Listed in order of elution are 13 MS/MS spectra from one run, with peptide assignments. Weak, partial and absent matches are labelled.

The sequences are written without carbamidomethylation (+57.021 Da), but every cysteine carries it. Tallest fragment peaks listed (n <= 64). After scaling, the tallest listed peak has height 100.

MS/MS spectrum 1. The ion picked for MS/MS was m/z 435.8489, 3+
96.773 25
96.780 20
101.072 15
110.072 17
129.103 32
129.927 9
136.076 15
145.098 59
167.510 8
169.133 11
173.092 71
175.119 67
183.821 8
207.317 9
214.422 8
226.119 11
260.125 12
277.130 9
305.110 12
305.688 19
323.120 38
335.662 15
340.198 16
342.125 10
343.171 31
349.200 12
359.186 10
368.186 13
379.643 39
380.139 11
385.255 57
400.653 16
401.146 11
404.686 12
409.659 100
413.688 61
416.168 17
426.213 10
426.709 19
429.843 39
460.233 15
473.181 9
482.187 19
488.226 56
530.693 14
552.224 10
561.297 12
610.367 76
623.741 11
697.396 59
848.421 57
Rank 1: none found
Measured neutral mass: 1304.525 Da

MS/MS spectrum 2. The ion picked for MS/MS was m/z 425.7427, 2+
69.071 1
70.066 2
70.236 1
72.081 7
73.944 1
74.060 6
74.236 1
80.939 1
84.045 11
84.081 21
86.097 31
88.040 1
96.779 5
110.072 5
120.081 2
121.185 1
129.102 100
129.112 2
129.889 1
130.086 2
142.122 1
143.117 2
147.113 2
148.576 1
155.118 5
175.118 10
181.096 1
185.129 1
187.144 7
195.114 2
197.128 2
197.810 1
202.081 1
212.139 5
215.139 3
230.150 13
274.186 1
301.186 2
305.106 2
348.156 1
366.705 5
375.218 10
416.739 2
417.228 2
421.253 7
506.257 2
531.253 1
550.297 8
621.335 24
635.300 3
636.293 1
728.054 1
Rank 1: TKAEFVR [fairly high, 90%]
Source protein: Inosine-5'-monophosphate dehydrogenase (guaB, P0ADG8)
Measured neutral mass: 849.471 Da
Explained peaks: y1 +R 175.118, y2 +V 274.186, y3 +F 421.253, y4 +E 550.297, y5 +A 621.335, y6++ +K 375.218, b2 +TK 230.150, b3 +A 301.186, y6-NH3++ 366.705, b2-H2O 212.139, a1 74.060, precursor-H2O++ 416.739, precursor-NH3++ 417.228, internal-AEF 348.156, immonium V 72.081, immonium E-H2O 84.045, immonium K-NH3 84.081, immonium F 120.081, immonium R 129.112

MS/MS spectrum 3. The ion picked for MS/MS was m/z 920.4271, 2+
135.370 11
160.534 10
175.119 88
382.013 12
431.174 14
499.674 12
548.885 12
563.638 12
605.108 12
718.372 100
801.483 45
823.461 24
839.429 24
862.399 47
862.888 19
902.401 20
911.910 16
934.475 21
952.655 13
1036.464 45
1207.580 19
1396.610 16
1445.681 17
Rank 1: unknown
Measured neutral mass: 1838.840 Da

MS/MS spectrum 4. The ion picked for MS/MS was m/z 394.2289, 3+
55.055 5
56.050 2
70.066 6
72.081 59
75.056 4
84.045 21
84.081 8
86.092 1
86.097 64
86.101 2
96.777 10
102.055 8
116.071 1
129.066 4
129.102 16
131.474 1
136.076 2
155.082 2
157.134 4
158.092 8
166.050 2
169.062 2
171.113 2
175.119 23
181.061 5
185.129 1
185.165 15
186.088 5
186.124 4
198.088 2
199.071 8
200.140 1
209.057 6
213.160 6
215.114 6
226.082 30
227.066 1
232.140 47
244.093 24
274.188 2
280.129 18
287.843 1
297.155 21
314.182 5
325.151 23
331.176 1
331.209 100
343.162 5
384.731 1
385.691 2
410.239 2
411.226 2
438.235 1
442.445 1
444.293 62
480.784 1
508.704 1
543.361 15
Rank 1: none found
Measured neutral mass: 1179.665 Da

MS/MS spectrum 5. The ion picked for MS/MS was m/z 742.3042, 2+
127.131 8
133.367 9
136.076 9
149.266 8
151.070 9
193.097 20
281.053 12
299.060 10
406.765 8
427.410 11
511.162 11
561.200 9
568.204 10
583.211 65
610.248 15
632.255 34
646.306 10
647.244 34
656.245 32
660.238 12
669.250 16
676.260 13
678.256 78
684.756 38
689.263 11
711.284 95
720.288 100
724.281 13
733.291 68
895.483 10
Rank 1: none found
Measured neutral mass: 1482.594 Da

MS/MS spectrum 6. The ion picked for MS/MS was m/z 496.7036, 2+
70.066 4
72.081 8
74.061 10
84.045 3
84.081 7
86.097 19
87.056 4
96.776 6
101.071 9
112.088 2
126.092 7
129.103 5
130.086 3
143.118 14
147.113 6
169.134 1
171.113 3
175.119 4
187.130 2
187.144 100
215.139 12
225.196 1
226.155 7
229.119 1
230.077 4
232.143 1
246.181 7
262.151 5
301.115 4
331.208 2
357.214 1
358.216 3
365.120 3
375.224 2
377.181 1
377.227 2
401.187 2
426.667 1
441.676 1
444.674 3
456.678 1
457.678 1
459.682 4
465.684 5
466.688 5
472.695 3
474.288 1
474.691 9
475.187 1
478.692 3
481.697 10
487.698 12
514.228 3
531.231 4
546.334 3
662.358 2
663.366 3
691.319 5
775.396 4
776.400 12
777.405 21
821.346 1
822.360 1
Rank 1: no peptide assigned
Measured neutral mass: 991.393 Da

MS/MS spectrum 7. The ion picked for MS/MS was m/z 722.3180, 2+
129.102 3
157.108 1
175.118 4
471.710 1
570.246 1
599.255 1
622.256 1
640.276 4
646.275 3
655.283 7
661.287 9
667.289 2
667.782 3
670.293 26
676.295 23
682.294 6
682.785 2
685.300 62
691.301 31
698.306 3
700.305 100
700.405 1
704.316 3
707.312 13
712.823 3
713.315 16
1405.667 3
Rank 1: no peptide assigned
Measured neutral mass: 1442.621 Da

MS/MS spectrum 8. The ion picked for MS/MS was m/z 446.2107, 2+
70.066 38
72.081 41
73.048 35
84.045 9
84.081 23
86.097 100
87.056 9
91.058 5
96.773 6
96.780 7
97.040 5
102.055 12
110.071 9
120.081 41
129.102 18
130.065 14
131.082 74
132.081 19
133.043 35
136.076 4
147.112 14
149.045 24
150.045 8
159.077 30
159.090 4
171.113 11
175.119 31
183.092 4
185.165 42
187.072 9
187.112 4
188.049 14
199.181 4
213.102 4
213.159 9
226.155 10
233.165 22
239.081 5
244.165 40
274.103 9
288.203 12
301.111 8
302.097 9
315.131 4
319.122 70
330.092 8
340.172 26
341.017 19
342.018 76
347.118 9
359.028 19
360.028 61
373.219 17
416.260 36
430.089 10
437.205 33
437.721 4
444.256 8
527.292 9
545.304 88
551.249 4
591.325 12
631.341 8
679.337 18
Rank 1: not identified
Measured neutral mass: 890.407 Da

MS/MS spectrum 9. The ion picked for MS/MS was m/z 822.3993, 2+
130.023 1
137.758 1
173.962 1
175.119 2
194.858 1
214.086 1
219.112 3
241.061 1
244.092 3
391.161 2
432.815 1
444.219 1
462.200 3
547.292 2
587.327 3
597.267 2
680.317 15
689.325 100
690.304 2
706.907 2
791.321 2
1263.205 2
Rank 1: no reliable match
Measured neutral mass: 1642.784 Da

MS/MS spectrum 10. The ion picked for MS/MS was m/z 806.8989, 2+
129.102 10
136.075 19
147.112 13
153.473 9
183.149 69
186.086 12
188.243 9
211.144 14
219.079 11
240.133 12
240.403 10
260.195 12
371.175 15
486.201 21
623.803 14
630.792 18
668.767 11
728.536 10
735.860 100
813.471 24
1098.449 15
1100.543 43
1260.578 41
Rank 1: unidentified
Measured neutral mass: 1611.783 Da

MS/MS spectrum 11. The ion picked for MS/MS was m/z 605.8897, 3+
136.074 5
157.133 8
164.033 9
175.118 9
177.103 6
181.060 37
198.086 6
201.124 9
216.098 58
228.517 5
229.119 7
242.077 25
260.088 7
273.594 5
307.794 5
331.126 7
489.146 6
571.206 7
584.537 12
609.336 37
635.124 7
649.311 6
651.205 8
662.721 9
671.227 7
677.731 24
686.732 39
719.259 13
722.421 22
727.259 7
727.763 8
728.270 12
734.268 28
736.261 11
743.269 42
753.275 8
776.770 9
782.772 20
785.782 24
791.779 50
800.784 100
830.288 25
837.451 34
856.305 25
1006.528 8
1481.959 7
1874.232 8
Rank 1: none found
Measured neutral mass: 1814.647 Da

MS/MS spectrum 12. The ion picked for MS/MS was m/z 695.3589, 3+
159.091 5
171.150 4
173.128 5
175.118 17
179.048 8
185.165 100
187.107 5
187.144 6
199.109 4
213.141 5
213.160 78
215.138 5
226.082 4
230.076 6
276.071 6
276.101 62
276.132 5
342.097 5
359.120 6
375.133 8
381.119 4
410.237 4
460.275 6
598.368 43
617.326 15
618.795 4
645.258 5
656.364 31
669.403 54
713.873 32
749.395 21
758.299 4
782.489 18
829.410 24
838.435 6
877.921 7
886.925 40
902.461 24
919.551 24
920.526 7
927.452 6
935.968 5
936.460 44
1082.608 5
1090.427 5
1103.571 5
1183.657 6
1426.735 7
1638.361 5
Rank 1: no peptide assigned
Measured neutral mass: 2083.055 Da

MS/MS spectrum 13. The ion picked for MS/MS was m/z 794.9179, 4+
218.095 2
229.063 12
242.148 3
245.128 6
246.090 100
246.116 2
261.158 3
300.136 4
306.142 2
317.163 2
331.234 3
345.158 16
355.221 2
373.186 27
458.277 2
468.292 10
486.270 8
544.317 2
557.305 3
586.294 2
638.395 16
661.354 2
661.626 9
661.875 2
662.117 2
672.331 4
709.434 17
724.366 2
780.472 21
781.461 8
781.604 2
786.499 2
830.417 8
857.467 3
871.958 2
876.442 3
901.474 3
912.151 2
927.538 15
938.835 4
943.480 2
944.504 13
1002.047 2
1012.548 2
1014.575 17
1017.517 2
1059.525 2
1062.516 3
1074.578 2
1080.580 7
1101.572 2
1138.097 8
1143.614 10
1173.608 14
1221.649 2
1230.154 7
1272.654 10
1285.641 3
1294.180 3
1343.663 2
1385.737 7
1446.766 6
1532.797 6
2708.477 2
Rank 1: no peptide assigned
Measured neutral mass: 3175.642 Da

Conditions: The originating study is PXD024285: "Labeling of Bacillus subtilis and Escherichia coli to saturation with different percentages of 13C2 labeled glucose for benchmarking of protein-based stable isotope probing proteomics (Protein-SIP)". The study covers Escherichia coli and Bacillus subtilis subsp. subtilis 6051-HGW. Protease for the digest: trypsin. Note that the data were acquired on Q Exactive Plus with HCD fragmentation.